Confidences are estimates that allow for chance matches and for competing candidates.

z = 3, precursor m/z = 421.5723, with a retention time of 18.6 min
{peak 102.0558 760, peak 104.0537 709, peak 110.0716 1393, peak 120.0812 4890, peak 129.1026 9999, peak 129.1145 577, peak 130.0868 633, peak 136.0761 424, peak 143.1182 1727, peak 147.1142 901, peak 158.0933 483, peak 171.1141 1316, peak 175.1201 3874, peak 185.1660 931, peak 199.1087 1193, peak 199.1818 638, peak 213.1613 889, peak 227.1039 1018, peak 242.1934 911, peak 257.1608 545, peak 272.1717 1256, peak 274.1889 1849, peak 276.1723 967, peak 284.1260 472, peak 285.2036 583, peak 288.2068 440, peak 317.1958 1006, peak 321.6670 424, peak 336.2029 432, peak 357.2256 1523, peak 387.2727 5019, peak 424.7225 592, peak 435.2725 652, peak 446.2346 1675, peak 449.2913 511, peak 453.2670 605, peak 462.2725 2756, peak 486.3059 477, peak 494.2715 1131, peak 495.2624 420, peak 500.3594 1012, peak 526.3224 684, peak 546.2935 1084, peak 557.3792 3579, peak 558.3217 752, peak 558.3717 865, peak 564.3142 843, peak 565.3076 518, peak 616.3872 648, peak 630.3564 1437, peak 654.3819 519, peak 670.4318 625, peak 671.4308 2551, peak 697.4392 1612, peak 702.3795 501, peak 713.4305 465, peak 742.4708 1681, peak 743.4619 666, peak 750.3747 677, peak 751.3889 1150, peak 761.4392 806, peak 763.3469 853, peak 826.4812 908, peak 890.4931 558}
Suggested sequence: FKPEGM(+15.99)GLIVR, 0.99
Chemical formula: C57H95N15O15S
Precursor mass error: +7.7 ppm
Bonds covered: 8 of 10
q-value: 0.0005
Protein match: Ribonuclease G (GFC01_03560, A0A6N7IN50)
Identified fragments:
- 387.2727: y3
- 120.0812: imm. F
- 175.1201: y1
- 557.3792: y5
- 462.2725: y9-CH4SO++
- 274.1889: y2
- 494.2715: y9++
- 500.3594: y4
- 276.1723: b2
- 763.3469: b7
- 761.4392: y7
- 102.0558: imm. E
- 558.3217: y10++
- 104.0537: imm. M
- 526.3224: y10-CH4SO++
- 129.1145: imm. R
- 257.1608: y2-NH3
- 158.0933: y1-NH3
- 284.1260: int. PEG
- 495.2624: b9++
Probable co-eluting peptide: RKIIGEEFIR (3+, m/z 420.92): b2 285.2036, y2 288.2068, y3 435.2725, y4 564.3142, b6 697.4392, b7 826.4812

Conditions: Source organism: Desulfofundulus sp. TPOSR. Sample conditions: strain: TPOSR (DSM 110707); genome: GCF_011393055.1; material: cells; treatment: lactate (20 mM) as electron donor; time: mid-exponential phase. Digestion was done with trypsin. Which instrument and fragmentation? Orbitrap Exploris 480 and HCD.